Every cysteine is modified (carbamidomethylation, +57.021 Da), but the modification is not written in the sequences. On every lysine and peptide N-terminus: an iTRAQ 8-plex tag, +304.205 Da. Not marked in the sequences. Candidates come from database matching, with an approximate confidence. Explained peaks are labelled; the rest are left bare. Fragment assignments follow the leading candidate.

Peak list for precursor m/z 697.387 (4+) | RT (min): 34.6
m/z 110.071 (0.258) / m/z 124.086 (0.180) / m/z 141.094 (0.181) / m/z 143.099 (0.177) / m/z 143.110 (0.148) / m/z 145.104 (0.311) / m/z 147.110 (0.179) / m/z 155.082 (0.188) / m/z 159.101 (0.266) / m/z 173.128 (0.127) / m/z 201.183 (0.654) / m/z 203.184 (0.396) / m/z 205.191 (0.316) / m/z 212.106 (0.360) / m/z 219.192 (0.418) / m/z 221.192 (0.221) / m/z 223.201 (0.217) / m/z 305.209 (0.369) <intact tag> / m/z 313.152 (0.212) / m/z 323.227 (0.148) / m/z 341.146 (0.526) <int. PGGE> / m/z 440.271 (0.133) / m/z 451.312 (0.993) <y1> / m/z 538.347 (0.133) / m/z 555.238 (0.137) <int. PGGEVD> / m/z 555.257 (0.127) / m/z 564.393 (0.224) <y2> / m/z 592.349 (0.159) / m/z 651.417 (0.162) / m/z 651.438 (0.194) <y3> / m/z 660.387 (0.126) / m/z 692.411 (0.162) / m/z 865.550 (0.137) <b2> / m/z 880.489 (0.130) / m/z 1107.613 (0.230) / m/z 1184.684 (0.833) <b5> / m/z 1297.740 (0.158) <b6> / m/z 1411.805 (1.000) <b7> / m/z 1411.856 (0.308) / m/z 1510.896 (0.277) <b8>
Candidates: {"KQGFDLNVPGGEVDASLK": 0.90}
Monoisotopic mass: 2785.5742 Da
Explained intensity: 42%
Backbone bonds with an ion: 8 of 17
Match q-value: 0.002
Organism: Felis catus
Observed mass: 2785.519 Da
Order not fixed by the main ion series: K1-Q2, G3-D5, P9-A15

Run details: The sample is from Felis catus. Protease: trypsin. Run on TripleTOF 5600.